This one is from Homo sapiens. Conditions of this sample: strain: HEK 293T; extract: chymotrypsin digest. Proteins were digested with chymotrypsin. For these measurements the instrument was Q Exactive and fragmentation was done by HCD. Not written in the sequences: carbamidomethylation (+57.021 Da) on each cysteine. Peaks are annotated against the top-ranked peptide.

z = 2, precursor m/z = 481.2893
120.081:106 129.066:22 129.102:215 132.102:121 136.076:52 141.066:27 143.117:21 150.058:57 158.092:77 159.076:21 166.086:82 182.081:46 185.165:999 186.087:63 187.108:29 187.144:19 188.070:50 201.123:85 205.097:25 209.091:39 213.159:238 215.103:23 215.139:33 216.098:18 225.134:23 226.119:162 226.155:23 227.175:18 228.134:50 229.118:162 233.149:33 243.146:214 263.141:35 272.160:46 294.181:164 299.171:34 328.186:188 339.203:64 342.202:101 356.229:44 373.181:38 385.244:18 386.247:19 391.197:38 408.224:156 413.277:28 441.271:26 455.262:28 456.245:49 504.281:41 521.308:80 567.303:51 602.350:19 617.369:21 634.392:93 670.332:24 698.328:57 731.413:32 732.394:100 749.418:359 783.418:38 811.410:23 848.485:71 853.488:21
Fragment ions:
mz,ion
166.09,y(1)
294.18,y(2)
408.22,y(3)
521.31,y(4)
634.39,y(5)
749.42,y(6)
848.49,y(7)
213.16,b(2)
328.19,b(3)
441.27,b(4)
391.20,y(3)-NH3
504.28,y(4)-NH3
617.37,y(5)-NH3
731.41,y(6)-H2O
732.39,y(6)-NH3
185.17,a(2)
413.28,a(4)
187.11,int VD-CO
201.12,int DL-CO
215.10,int VD
227.18,int LL
228.13,int LN
229.12,int DL
243.15,int NK
342.20,int DLL
356.23,int LNK
456.25,int DLLN
120.08,imm F
Plausible peptides:
1. LVDLLNKF (70%)
2. LVDLINKF (30%)